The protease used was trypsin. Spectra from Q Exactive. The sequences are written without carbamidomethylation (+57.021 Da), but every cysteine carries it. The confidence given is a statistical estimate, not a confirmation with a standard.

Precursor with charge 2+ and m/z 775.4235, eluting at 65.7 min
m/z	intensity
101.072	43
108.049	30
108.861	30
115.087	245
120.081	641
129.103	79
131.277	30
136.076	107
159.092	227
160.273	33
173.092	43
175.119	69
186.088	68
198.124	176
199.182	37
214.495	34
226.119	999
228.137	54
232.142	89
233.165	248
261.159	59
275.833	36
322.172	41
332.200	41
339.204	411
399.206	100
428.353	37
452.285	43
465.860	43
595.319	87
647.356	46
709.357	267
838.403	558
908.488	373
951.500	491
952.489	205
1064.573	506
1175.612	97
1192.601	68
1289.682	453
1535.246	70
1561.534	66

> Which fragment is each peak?
101.072 = imm. Q, 120.081 = imm. F, 136.076 = imm. Y, 175.119 = y1, 198.124 = PQ-CO internal, 226.119 = PQ internal, 232.142 = y2, 233.165 = a2, 261.159 = b2, 339.204 = LPQ internal, 452.285 = LPQL internal, 595.319 = y5, 709.357 = y6, 838.403 = y7, 1064.573 = y9, 1175.612 = y10-NH3, 1289.682 = y11

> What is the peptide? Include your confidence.
FLPQLIENLSYGR
ID confidence: confident

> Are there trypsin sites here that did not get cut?
Missed sites: 0.

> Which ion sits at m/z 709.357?
The signal at m/z 709.357 is annotated y6: the last 6 residues (NLSYGR), charge 1+.

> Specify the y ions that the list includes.
y1, y2, y5, y6, y7, y9 and y11.

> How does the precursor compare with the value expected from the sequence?
The calculated m/z is 775.4223, so the error is +1.6 ppm.